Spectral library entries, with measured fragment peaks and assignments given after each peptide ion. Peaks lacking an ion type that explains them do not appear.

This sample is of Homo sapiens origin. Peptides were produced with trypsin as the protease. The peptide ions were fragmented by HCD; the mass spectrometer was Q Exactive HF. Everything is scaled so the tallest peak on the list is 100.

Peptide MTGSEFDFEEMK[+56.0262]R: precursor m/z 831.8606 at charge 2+
```
[120.0813, 13] Imm-F
[127.0509, 5] int(GS-H2O)
[145.0614, 6] int(GS)
[159.0773, 8] int(TG)
[175.1194, 35] y(1)
[199.0723, 5] int(SE-H2O)
[205.1008, 45] a(2)
[215.0862, 14] b(2)-H2O
[217.0818, 9] int(SE)
[228.0985, 11] int(TGS-H2O)
[233.0958, 33] b(2)
[246.1090, 9] int(TGS)
[256.0929, 17] int(GSE-H2O)
[272.1067, 23] b(3)-H2O
[274.1038, 8] int(GSE)
[277.1191, 5] int(EF)
[290.1180, 8] b(3)
[342.2140, 6] y(2)-NH3
[359.1388, 9] b(4)-H2O
[359.2410, 17] y(2)
[375.1515, 10] int(TGSE)
[377.1496, 10] b(4)
[473.2544, 5] y(3)-NH3
[488.1818, 12] b(5)-H2O
[490.2821, 30] y(3)
[506.1979, 6] b(5)
[619.3257, 36] y(4)
[748.3679, 49] y(5)
[895.4355, 85] y(6)
[992.4588, 5] y(7)-H2O
[993.4465, 5] y(7)-NH3
[1010.4631, 91] y(7)
[1157.5321, 100] y(8)
[1268.5690, 7] y(9)-H2O
[1286.5767, 32] y(9)
[1373.6128, 21] y(10)
[1412.6161, 5] y(11)-H2O
[1430.6277, 69] y(11)
[1531.6823, 12] y(12)
```
P(correct): 0.90

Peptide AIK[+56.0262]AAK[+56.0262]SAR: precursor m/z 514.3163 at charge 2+
```
[86.0972, 31] Imm-L/I
[157.1105, 2] y(1)-H2O
[157.1339, 73] a(2)
[158.0930, 2] y(1)-NH3
[175.1194, 17] y(1)
[185.1289, 15] b(2)
[246.1573, 4] y(2)
[256.1658, 9] b(5)²⁺
[298.2142, 3] int(IK[+56.0262])
[327.2038, 8] int(K[+56.0262]AA)
[333.1877, 12] y(3)
[369.2505, 20] b(3)
[422.2563, 24] y(7)²⁺
[440.2896, 3] b(4)
[478.8022, 3] y(8)²⁺
[511.3272, 3] b(5)
[517.3104, 13] y(4)
[588.3470, 46] y(5)
[641.3733, 2] y(6)-H2O
[642.3577, 2] y(6)-NH3
[659.3845, 100] y(6)
[843.5062, 63] y(7)
```
P(correct): 0.90

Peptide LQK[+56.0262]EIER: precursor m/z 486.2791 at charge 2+
```
[84.0453, 3] Imm-E-H2O
[86.0973, 100] Imm-L/I
[101.0715, 5] Imm-Q
[112.0876, 3] Imm-R-NH3
[158.0931, 3] y(1)-NH3
[175.1194, 28] y(1)
[214.1559, 3] a(2)
[225.1237, 12] b(2)-NH3
[242.1506, 22] b(2)
[296.1606, 9] int(K[+56.0262]E-H2O)
[304.1622, 11] y(2)
[313.1886, 2] int(QK[+56.0262])
[314.1722, 3] int(K[+56.0262]E)
[365.7087, 6] y(5)²⁺
[417.2459, 18] y(3)
[420.7329, 29] y(6)-H2O²⁺
[426.2724, 7] b(3)
[429.7395, 8] y(6)²⁺
[528.2796, 5] y(4)-H2O
[546.2888, 34] y(4)
[555.3167, 2] b(4)
[713.3857, 3] y(5)-NH3
[730.4112, 93] y(5)
[841.4422, 9] y(6)-NH3
[858.4685, 16] y(6)
```
P(correct): 0.90